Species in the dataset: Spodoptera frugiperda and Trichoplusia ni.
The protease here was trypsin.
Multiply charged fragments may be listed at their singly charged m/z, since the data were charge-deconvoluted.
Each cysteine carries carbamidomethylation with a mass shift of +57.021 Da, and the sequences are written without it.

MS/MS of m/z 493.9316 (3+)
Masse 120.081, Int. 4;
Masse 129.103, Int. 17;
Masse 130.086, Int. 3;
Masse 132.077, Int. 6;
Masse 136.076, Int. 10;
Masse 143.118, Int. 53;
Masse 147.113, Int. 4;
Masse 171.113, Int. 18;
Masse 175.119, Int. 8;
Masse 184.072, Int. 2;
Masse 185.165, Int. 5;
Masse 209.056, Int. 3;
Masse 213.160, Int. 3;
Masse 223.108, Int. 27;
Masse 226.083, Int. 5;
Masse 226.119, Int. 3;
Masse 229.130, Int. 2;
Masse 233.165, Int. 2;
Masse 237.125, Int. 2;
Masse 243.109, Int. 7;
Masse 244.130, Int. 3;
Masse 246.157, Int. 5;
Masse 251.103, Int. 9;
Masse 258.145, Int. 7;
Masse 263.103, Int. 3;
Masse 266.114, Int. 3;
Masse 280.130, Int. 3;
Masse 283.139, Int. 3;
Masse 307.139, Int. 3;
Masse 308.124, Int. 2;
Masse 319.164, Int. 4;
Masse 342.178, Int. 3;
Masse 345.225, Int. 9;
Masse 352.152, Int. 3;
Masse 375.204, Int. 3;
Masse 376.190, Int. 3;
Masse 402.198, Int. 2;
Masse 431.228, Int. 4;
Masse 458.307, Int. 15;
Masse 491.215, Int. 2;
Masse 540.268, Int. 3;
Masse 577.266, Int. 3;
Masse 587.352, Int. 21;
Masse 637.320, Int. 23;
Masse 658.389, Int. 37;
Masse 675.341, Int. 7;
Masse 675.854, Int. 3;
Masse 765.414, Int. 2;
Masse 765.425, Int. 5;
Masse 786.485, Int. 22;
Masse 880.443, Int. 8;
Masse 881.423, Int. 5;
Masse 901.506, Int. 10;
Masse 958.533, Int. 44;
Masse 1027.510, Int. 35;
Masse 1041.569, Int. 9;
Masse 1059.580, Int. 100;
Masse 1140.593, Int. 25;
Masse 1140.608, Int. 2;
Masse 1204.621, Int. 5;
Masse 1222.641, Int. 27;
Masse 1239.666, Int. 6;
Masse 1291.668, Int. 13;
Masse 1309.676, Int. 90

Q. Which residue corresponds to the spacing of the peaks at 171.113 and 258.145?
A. The difference is 87.032, which corresponds to serine (S), residue mass 87.032.

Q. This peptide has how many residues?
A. Number of residues: 14.

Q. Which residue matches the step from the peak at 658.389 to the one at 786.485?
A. A gap of 128.096 fits lysine (K), residue mass 128.095.

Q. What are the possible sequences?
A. GLSYTGDKAELVAR
Assignment confidence: 0.99

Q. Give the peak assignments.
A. 1059.580: y10, 1309.676: y12, 143.118: a2, 958.533: y9, 658.389: y6, 223.108: internal SY-CO, 1222.641: y11, 786.485: y7, 587.352: y5, 171.113: b2, 458.307: y4, 1291.668: y12-H2O, 901.506: y8, 136.076: Y immonium, 251.103: internal SY, 345.225: y3, 1041.569: y10-H2O, 175.119: y1, 258.145: b3, 246.157: y2, 185.165: internal LV-CO, 244.130: internal DK, 213.160: internal LV, 352.152: internal SYT, 402.198: internal TGDK, 229.130: y2-NH3

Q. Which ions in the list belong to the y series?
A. y1, y2, y3, y4, y5, y6, y7, y8, y9, y10, y11 and y12.

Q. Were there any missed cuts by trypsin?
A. Uncut after K8; total 1.